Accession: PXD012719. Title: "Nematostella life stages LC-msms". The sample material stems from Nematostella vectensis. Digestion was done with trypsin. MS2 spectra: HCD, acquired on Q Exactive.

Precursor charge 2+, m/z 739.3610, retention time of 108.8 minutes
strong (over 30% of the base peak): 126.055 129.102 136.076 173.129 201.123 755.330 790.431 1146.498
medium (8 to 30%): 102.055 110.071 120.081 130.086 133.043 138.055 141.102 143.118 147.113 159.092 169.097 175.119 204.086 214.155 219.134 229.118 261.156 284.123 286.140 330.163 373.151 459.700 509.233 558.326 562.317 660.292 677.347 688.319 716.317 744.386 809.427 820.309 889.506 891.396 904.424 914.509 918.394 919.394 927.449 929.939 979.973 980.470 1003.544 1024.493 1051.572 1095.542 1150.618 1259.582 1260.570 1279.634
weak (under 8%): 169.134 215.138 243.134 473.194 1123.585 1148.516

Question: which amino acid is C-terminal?
The residue is serine (S).

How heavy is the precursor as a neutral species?
Taking the proton mass 1.00728 off the m/z and then multiplying by 2 gives 1476.707 Da.

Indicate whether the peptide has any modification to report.
Nope.

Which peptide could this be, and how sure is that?
HGMFPANYVEIIS
Match confidence: very high
Close rivals: none found

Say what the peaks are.
219.134 y2; 473.194 b4; 755.330 b7; 918.394 b8; 459.700 b8(2+); 509.233 b9(2+); 1146.498 b10; 1259.582 b11; 201.123 y2-18; 102.055 E immonium; 110.071 H immonium; 120.081 F immonium; 136.076 Y immonium; 919.394 b8 iso1

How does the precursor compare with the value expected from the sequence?
Calculated m/z: 739.3608; error: +0.2 ppm.

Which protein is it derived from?
Drebrin-like protein (NEMVEDRAFT_v1g137751, A7SYD1), residues 233 to 245.

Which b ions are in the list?
b4, b7, b8, b9, b10 and b11.

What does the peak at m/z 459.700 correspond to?
At m/z 459.700 the ion is b8(2+), which denotes the first 8 residues (HGMFPANY), charge 2+.